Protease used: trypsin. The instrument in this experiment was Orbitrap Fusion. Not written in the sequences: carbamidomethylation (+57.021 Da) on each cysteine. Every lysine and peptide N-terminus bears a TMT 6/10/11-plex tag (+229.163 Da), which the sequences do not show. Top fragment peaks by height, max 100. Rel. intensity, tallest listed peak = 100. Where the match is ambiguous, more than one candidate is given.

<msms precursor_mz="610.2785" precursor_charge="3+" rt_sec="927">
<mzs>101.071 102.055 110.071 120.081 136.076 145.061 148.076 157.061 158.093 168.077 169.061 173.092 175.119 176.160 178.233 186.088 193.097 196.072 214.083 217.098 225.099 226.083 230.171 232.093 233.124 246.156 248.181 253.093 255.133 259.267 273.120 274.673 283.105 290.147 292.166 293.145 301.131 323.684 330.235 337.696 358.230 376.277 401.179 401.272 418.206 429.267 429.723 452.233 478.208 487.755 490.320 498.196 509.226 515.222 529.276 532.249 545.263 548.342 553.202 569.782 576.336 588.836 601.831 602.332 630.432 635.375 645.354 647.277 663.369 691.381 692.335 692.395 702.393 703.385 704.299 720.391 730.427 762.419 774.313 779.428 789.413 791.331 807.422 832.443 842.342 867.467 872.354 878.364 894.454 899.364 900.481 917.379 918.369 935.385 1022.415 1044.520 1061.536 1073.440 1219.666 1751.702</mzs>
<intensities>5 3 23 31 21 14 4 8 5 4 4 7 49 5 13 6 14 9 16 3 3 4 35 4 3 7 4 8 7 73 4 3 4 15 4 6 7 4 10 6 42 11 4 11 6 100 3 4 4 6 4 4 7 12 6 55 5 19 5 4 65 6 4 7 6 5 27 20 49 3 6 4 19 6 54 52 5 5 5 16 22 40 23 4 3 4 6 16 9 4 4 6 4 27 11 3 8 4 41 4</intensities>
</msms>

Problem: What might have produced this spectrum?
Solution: QAFSGSSGSSGDNQDR, probability 0.99

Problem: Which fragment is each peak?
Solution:
| m/z | ion |
|---|---|
| 175.119 | y(1)+ +R |
| 290.147 | y(2)+ +D |
| 418.206 | y(3)+ +Q |
| 532.249 | y(4)+ +N |
| 647.277 | y(5)+ +D |
| 704.299 | y(6)+ +G |
| 791.331 | y(7)+ +S |
| 878.364 | y(8)+ +S |
| 935.385 | y(9)+ +G |
| 1022.415 | y(10)+ +S |
| 358.230 | b(1)+ +Q |
| 429.267 | b(2)+ +A |
| 576.336 | b(3)+ +F |
| 663.369 | b(4)+ +S |
| 720.391 | b(5)+ +G |
| 807.422 | b(6)+ +S |
| 894.454 | b(7)+ +S |
| 158.093 | y(1)-NH3+ |
| 273.120 | y(2)-NH3+ |
| 401.179 | y(3)-NH3+ |
| 515.222 | y(4)-NH3+ |
| 917.379 | y(9)-H2O+ |
| 645.354 | b(4)-H2O+ |
| 789.413 | b(6)-H2O+ |
| 330.235 | a(1)+ |
| 401.272 | a(2)+ |
| 548.342 | a(3)+ |
| 635.375 | a(4)+ |
| 692.395 | a(5)+ |
| 779.428 | a(6)+ |
| 145.061 | internal SG |
| 214.083 | internal SGS-H2O |
| 232.093 | internal SGS |
| 101.071 | imm. Q |
| 120.081 | imm. F |
| 230.171 | whole tag |

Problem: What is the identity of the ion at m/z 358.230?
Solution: That peak, m/z 358.230, is b(1)+: the first residue (Q), charge 1+.

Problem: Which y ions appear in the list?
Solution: y1, y2, y3, y4, y5, y6, y7, y8, y9 and y10.